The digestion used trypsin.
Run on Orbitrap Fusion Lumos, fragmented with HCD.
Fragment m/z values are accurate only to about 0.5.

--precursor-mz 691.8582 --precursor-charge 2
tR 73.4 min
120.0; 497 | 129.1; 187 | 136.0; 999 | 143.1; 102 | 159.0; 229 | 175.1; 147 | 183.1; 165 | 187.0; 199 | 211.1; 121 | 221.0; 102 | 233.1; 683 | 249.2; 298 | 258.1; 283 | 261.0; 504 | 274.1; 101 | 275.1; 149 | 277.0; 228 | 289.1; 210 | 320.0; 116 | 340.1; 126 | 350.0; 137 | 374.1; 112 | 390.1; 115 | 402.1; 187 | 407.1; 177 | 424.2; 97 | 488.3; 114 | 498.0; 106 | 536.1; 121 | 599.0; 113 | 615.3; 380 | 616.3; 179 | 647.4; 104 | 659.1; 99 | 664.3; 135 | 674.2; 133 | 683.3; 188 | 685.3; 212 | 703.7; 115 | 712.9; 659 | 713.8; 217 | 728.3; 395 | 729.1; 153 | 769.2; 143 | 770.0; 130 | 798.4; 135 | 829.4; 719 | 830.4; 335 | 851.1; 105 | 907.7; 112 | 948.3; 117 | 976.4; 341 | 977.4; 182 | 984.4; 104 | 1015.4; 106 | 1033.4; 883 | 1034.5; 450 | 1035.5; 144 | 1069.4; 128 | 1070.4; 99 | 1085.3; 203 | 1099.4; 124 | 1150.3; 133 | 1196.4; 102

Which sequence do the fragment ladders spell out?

The neutral mass is 1381.702 Da for the 2+ precursor at m/z 691.8582.

Take water plus a proton (19.018) as the start and read the y series from the C-terminus:
y1 175.1: +156.1 = R
y2 289.1: +114.0 = N
y3 402.1: +113.0 = L/I
y5 615.3: +213.2 = perhaps G + R, or N + V (order unknown)
y6 728.3: +113.0 = L/I
y7 829.4: +101.1 = T
y8 976.4: +147.0 = F
y9 1033.4: +57.0 = G
y10 1196.4: +163.0 = Y
Spacing between the final y ion and MH+: 186.3 = perhaps W, or A + D, or E + G, or S + V (order unknown)

Here is the b series, read from the N-terminus and starting from a proton (1.007):
b? 187.0: +186.0 = perhaps W, or A + D, or E + G, or S + V (order unknown)
b? 350.0: +163.0 = Y
b? 407.1: +57.1 = G

Reading, N- to C-terminus: (186.0 Da)YGFTL(213.2 Da)LNR (unresolved stretches are given as masses). I and L are not distinguished.

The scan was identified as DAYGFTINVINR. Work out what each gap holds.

186.0: DA, 186.064 by calculation
213.2: NV, 213.111 by calculation
The peptide's calculated mass is 1381.699 Da.

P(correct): 0.99
Fragment ions: 136.0 Y immonium, 1033.4 y9, 829.4 y7, 120.0 F immonium, 1034.5 y9 isotope, 728.3 y6, 615.3 y5, 976.4 y8, 830.4 y7 isotope, 159.0 a2, 289.1 y2, 187.0 b2, 402.1 y3, 977.4 y8 isotope, 616.3 y5 isotope, 407.1 b4, 729.1 y6 isotope, 175.1 y1, 350.0 b3, 536.1 b5-H2O, 599.0 y10++, 1196.4 y10